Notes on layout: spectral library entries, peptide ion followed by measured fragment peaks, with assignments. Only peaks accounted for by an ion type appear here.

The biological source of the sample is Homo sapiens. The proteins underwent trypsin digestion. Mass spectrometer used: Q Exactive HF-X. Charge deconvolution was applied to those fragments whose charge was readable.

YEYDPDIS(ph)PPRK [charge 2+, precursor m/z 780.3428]
213.088 6 DP internal
251.103 3 YD-CO internal
265.119 47 a2
275.103 2 b2-H2O
279.098 4 YD internal
293.114 53 b2
303.213 1 y2
326.169 1 PDI internal
328.114 2 DPD internal
340.216 1 y6-H3PO4++
351.215 2 PPR internal
390.131 3 EYD-H2O internal
408.140 2 EYD internal
456.175 3 b3
479.310 2 y4-H2O
480.300 1 y4-NH3
497.320 45 y4
552.765 4 y9++
566.342 8 y5-H3PO4
571.205 10 b4
585.301 5 y10-H3PO4++
664.318 5 y5
679.424 19 y6-H3PO4
777.412 3 y6
794.454 3 y7-H3PO4
891.506 100 y8-H3PO4
896.363 2 b7
965.394 4 b8-H3PO4
989.487 39 y8
1006.531 20 y9-H3PO4
1086.499 1 y9-H2O
1104.520 10 y9
1169.599 20 y10-H3PO4
1267.574 8 y10
1298.646 2 y11-H3PO4
Probability: 99%

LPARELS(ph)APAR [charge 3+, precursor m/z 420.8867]
325.198 1 y3-H2O
343.209 9 y3
414.246 3 y4
441.252 2 y8-H3PO4++
483.267 3 y5-H3PO4
725.387 1 y7-H3PO4
952.533 24 y9-H3PO4
1049.587 100 y10-H3PO4
1147.559 4 y10
Probability: 99%

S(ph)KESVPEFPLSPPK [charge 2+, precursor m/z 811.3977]
201.125 2 LS internal
227.104 2 PE internal
244.165 6 y2
298.175 2 PLS internal
323.209 3 y3-H2O
327.167 29 b3-H3PO4
341.219 39 y3
374.173 3 PEF internal
414.198 5 b4-H3PO4
425.143 2 b3
428.250 6 y4
444.246 3 KESV internal
513.268 31 b5-H3PO4
584.312 2 PEFPL internal
638.392 12 y6
671.340 10 PEFPLS internal
785.459 8 y7
886.435 5 b8-H3PO4
914.484 2 y8
993.546 4 y9-H2O
994.530 2 y9-NH3
1011.553 100 y9
1096.558 1 b10-H3PO4
1110.636 7 y10
1179.638 3 y11-H2O
1183.605 8 b11-H3PO4
1194.568 2 b10
1197.658 31 y11
1308.674 2 y12-H2O
1326.700 13 y12
1377.700 1 b13-H3PO4
Probability: 99%